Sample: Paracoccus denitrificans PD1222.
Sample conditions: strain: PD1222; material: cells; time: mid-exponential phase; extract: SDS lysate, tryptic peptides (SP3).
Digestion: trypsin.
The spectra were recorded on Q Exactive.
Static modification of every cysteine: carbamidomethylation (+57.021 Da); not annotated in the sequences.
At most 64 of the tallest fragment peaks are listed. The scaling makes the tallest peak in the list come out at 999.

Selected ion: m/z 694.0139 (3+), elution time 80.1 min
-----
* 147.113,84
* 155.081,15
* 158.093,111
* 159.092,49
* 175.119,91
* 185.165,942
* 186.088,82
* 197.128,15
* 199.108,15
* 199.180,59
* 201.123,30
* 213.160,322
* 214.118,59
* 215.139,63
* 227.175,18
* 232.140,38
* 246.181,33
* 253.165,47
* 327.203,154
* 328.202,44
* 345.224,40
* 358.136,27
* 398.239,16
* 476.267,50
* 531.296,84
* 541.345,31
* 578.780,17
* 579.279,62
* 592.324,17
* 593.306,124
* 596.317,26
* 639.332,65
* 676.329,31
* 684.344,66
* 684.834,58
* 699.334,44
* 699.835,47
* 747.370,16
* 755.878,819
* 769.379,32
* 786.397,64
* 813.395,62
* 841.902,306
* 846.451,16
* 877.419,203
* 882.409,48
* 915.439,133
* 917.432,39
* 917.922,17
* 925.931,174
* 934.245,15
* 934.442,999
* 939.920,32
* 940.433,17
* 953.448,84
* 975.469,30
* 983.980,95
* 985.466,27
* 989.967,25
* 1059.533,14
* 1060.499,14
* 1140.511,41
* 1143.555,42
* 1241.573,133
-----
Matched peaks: y1-NH3 158.093, y1 175.119, a2 185.165, int NA 186.088, b2 213.160, int VN 214.118, y2 232.140, b3 327.203, y3-NH3 328.202, y3 345.224, int NAGD 358.136, b4 398.239, y4 476.267, y5 639.332, y11(2+) 699.334, y11(2+)+i 699.835, y12-NH3(2+) 747.370, y12(2+) 755.878, y6-NH3 769.379, y6 786.397, y13(2+) 813.395, y14(2+) 841.902, y15(2+) 877.419, y7 915.439, y16-NH3(2+) 925.931, y16(2+) 934.442, y17-NH3(2+) 975.469, y17(2+) 983.980, y10 1241.573
Best candidate: LVNAGDIRPNDEFYMLGR
ID confidence: confident
Other contenders: nothing close
Modifications: none; Precursor error: -0.4 ppm; From protein: Uncharacterized peroxidase-related enzyme (Pden_3877, A1B8U9); Protein positions: 182-199; Taxon: Paracoccus denitrificans; Measured neutral mass: 2079.020 Da; Order not shown by the fragments: P9-D11